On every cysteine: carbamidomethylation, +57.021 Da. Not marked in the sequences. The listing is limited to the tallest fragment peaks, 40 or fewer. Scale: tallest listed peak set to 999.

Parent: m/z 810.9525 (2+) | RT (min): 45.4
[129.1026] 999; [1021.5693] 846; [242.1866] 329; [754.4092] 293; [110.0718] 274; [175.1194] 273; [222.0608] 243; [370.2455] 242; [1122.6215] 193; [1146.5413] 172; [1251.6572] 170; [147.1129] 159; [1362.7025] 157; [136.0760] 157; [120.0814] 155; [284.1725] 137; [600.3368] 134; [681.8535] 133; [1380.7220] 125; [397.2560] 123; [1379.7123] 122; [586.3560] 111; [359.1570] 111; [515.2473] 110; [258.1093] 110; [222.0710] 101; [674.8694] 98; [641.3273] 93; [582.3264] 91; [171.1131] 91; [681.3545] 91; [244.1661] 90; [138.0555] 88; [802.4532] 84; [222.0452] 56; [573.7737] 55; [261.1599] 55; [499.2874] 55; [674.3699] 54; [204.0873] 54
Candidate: LKQETPAVLEDLHK (99%)
PTMs: none
Formula: C72H121N19O23
Theoretical neutral mass: 1619.8883 Da
Precursor error: +1.3 ppm
Bond coverage: 9 of 13
Protein's organism: Homo sapiens
Residues whose order the peaks leave open: L1-K2, P6-V8, E10-D11
Peak annotations:
m/z 129.1026: y1-H2O
m/z 1021.5693: y9
m/z 242.1866: b2
m/z 754.4092: y6
m/z 110.0718: Imm-H
m/z 370.2455: b3
m/z 1122.6215: y10
m/z 1251.6572: y11
m/z 147.1129: y1
m/z 1362.7025: y12-NH3
m/z 284.1725: y2
m/z 600.3368: b5
m/z 681.8535: y12-NH3^2
m/z 1380.7220: y12 iso1
m/z 397.2560: y3
m/z 1379.7123: y12
m/z 359.1570: QET internal
m/z 258.1093: QE internal
m/z 641.3273: y5
m/z 582.3264: b5-H2O
m/z 171.1131: AV internal
m/z 681.3545: y12-H2O^2
m/z 499.2874: b4

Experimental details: Organism(s): Homo sapiens. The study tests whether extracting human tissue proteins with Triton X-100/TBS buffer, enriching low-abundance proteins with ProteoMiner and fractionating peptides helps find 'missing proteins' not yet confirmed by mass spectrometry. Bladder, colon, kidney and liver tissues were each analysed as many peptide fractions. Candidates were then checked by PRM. Conditions of this sample: material: kidney tissue; method: LC-MS/MS, Q Exactive HF. Cleavage enzyme: trypsin. Tandem mass spectra were obtained by HCD.